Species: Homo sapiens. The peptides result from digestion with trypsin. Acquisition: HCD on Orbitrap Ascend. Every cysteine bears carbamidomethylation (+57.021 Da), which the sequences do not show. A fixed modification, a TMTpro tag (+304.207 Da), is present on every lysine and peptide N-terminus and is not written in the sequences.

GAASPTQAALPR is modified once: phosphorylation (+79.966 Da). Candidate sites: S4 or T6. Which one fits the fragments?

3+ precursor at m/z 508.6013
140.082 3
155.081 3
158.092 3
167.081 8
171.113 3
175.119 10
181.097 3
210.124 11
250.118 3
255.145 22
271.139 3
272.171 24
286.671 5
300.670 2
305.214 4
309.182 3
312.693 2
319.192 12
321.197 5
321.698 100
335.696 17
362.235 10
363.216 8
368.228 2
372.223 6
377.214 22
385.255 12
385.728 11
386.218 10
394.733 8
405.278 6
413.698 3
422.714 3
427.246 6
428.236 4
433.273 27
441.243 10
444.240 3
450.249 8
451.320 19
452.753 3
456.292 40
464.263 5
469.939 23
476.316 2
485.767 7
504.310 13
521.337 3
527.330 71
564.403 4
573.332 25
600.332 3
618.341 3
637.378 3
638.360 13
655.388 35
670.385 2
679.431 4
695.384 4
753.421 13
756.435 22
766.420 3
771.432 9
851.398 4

Looking at y8++ at 427.246 and y7+ at 756.435, the match is with S4, not with T6. The site of modification is S4; the peptide is GAAS[+79.9663]PTQAALPR.

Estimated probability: 0.99
Fragment annotation: y1-NH3+ at 158.09 | y1+ at 175.12 | y2-NH3+ at 255.15 | int. QAA at 271.14 | y2+ at 272.17 | intact tag at 305.21 | b1+ at 362.24 | y3-NH3+ at 368.23 | y3+ at 385.26 | a2+ at 405.28 | y8++ at 427.25 | b2+ at 433.27 | y4+ at 456.29 | a3+ at 476.32 | b3+ at 504.31 | y5+ at 527.33 | b4-H3PO4+ at 573.33 | y6-NH3+ at 638.36 | y6+ at 655.39 | b5-H3PO4+ at 670.39 | y7+ at 756.44 | b6-H3PO4+ at 771.43 | b6-H2O+ at 851.40